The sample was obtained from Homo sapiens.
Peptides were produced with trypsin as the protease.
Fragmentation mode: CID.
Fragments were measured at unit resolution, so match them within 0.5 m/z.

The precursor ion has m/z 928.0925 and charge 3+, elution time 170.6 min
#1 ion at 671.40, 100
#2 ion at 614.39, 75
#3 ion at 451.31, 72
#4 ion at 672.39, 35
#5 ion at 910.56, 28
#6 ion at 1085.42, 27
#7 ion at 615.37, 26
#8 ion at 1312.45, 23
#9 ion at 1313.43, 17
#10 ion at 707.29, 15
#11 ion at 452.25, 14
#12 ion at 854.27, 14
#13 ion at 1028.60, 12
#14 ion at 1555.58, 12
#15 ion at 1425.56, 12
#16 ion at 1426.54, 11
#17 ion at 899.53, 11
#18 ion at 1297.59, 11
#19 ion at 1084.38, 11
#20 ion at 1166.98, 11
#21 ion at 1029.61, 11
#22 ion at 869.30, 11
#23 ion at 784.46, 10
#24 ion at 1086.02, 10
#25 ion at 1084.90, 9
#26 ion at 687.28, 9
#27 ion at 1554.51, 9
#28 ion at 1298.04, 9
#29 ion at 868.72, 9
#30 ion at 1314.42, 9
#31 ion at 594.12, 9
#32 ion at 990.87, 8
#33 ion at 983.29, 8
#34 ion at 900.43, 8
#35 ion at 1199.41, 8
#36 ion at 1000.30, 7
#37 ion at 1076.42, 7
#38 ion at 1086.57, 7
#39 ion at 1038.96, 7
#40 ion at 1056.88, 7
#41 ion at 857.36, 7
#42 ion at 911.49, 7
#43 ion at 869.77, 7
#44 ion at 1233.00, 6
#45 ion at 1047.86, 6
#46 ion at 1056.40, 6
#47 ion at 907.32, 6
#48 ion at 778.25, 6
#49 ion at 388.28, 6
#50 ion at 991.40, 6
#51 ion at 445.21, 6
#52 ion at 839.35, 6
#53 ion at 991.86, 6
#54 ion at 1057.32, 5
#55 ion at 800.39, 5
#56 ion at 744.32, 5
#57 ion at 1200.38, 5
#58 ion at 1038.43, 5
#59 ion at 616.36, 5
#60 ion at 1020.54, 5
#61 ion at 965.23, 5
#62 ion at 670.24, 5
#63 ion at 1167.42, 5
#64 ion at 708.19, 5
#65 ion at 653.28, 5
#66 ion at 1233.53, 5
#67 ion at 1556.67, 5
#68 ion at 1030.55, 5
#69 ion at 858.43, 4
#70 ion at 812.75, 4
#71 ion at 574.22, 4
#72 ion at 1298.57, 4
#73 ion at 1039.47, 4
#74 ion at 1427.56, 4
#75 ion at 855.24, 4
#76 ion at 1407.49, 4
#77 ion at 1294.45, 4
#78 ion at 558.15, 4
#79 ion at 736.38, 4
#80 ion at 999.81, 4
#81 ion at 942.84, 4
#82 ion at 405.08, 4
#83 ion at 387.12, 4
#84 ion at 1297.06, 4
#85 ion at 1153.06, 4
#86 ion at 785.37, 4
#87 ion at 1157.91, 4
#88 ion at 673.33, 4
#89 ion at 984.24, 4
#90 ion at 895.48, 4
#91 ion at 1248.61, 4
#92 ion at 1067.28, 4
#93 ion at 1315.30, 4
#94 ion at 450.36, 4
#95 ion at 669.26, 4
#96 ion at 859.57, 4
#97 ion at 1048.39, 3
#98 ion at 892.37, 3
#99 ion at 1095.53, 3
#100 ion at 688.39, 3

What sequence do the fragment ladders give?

The precursor sits at m/z 928.0925 with charge 3+, so the neutral mass is 2781.256 Da.

y ladder as read from the C-terminus, with water plus a proton (19.018) as the base:
y1 451.31: +432.29 = K(+304.21)
y2 614.39: +163.08 = Y
y3 671.40: +57.01 = G
y4 784.46: +113.06 = L/I
y5 899.53: +115.07 = D
y6 1028.60: +129.07 = E
Gap from the last y ion to MH+: 1753.66 = an unresolved gap

From the N-terminus, the b series, with one proton (1.007) as its origin:
b(n) 594.12: +593.11 = an unresolved gap
b(n) 707.29: +113.17 = L/I
b(n) 854.27: +146.98 = a mass that would fit F, or M(+15.99)
b(n) 983.29: +129.02 = E
b(n) 1084.38: +101.09 = T
b(n) 1199.41: +115.03 = D
b(n) 1312.45: +113.04 = L/I
b(n) 1425.56: +113.11 = L/I
b(n) 1554.51: +128.95 = E

b 1554.51 plus y 1028.60 differs from the neutral mass plus two protons by 200.16 = possibly A + E, or L/I + S, or T + V (order not shown)

The steps fix [593.11 Da]L[146.98 Da]ETDLLE[200.16 Da]EDLGYK(tmtpro), where a mass stands for residues that they leave open. Any L could be I.

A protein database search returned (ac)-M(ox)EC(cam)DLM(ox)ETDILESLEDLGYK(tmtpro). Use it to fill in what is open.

(ac)-M(ox)EC(cam)D accounts for the 593.11 gap (calc. 593.146).
M(ox) accounts for the 146.98 gap (calc. 147.035).
SL accounts for the 200.16 gap (calc. 200.116).
Peptide mass: 2781.261 Da (calculated).

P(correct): 99%
Assigned peaks: y3 = 671.40 | y2 = 614.39 | y1 = 451.31 | y3 isotope = 672.39 | b18++ = 1085.42 | y2 isotope = 615.37 | b10 = 1312.45 | b10 isotope = 1313.43 | b5 = 707.29 | y1 isotope = 452.25 | b6 = 854.27 | y6 = 1028.60 | b11 = 1425.56 | b11 isotope = 1426.54 | y5 = 899.53 | y19++ = 1297.59 | b8 = 1084.38 | b19++ = 1166.98 | y4 = 784.46 | y16-H2O++ = 1086.02 | b12 = 1554.51 | b4 = 594.12 | b16-H2O++ = 990.87 | b7 = 983.29 | b9 = 1199.41 | b9 isotope = 1200.38 | b5 isotope = 708.19 | b6 isotope = 855.24 | b10-H2O = 1294.45 | y4 isotope = 785.37 | b7 isotope = 984.24